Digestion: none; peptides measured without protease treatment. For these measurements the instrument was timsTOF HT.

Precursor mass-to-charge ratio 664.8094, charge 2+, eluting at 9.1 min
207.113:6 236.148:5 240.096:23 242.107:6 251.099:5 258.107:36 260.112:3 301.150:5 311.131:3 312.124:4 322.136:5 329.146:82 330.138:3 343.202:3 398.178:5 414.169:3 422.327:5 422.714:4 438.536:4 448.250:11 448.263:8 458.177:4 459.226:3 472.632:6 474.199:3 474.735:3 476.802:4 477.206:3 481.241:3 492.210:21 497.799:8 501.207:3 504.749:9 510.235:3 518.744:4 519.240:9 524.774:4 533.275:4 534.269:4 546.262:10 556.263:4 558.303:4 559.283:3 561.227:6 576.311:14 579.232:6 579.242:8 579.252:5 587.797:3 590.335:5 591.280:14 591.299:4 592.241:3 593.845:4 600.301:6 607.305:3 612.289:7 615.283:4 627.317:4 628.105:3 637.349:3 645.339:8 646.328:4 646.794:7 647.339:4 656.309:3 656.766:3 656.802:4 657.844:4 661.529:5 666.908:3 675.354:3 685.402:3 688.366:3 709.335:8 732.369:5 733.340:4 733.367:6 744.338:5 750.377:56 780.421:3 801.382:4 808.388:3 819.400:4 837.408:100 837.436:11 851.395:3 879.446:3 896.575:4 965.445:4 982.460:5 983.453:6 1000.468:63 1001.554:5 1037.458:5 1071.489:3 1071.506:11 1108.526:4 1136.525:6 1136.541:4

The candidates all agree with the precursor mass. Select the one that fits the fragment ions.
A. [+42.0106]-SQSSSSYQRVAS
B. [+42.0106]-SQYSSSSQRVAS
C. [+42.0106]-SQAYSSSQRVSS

C ([+42.0106]-SQAYSSSQRVSS).

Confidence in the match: confident
Peak labels:
240.096	b2-H2O
258.107	b2
301.150	a3
311.131	b3-H2O
312.124	b3-NH3
329.146	b3
448.250	y4
474.199	b4-H2O
492.210	b4
510.235	b9-H2O²⁺
519.240	b9²⁺
558.303	y5-H2O
559.283	y5-NH3
561.227	b5-H2O
576.311	y5
579.242	b5
591.280	y11-H2O²⁺
612.289	b11²⁺
645.339	y6-H2O
732.369	y7-H2O
733.340	y7-NH3
750.377	y7
819.400	y8-H2O
837.408	y8
982.460	y9-H2O
983.453	y9-NH3
1000.468	y9
1037.458	b9
1071.506	y10
1136.541	b10